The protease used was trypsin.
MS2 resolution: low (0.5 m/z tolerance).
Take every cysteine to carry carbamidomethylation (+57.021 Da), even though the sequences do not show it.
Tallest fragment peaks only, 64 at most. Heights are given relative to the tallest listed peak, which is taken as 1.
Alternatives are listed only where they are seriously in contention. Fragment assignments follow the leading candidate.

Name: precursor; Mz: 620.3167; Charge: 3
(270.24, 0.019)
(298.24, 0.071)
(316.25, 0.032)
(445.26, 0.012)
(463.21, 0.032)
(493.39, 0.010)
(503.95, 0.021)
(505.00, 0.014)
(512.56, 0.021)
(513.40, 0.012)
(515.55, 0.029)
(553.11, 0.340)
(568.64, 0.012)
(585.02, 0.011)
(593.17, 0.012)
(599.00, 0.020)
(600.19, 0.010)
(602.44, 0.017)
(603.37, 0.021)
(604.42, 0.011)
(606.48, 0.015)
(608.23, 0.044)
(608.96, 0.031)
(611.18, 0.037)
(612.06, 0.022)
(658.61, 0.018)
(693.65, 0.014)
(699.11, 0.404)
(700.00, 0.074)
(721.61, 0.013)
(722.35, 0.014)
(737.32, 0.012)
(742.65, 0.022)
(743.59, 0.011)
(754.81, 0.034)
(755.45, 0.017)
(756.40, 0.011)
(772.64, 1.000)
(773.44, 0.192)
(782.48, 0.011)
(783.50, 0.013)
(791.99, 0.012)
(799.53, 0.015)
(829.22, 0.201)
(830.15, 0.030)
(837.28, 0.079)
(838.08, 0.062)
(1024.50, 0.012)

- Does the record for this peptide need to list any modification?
  Nope.

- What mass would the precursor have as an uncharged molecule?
  Subtract 1.00728 from the m/z and multiply the result by 3: 1857.928 Da.

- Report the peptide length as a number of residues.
  15 residues long.

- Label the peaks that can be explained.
  699.11 = y11²⁺, 772.64 = y12²⁺ +F, 515.55 = y12³⁺, 829.22 = y13²⁺ +I, 316.25 = b3 +DSI, 463.21 = b4 +F, 298.24 = b3-H2O

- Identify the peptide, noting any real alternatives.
  DSIFYEPRPFYLSPK
Certainty: secure
Next best: none found

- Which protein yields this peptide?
  Apoptosis-inducing factor 1, mitochondrial (A0A8W8L5M8), residues 199 to 213 (other genes whose proteins hold it: 1).